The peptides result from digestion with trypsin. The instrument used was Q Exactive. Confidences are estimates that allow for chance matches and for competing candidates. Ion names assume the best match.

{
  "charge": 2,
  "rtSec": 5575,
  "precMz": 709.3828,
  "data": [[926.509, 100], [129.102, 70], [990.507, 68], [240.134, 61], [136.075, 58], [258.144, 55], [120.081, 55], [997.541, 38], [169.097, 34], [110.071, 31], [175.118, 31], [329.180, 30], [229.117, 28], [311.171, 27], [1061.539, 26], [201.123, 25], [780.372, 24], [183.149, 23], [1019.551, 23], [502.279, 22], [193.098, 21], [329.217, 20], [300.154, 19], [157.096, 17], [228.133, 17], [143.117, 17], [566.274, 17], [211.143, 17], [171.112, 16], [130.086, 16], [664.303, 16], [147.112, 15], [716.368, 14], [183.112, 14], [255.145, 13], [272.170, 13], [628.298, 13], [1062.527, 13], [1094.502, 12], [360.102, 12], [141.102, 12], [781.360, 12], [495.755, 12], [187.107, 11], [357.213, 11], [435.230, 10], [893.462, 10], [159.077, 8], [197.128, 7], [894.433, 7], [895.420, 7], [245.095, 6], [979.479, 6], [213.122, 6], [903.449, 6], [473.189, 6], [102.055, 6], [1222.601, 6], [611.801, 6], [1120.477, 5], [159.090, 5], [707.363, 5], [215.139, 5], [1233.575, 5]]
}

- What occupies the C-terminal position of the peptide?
  R = arginine.

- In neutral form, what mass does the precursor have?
  Subtract 1.00728 from the m/z and multiply the result by 2: 1416.751 Da.

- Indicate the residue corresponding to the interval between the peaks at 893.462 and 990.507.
  For a gap of 97.045, the match is proline (P), with residue mass 97.053.

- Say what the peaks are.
  926.509 (y8-CH4SO), 990.507 (y8), 240.134 (b3-H2O), 258.144 (b3), 120.081 (immonium F), 997.541 (y9-CH4SO), 169.097 (b2-H2O), 175.118 (y1), 329.180 (int SAVA), 1061.539 (y9), 780.372 (y6), 502.279 (y4-CH4SO), 329.217 (a4), 566.274 (y4), 716.368 (y6-CH4SO), 255.145 (y2-NH3), 272.170 (y2), 495.755 (y8(2+)), 187.107 (b2), 357.213 (b4), 893.462 (y7)

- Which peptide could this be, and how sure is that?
  - VSAVAPIVDFM[+15.9949]PR (prob. 90%)

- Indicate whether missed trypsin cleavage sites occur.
  None present.

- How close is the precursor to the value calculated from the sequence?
  The theoretical value, m/z 709.3790, yields a relative error of +5.3 ppm.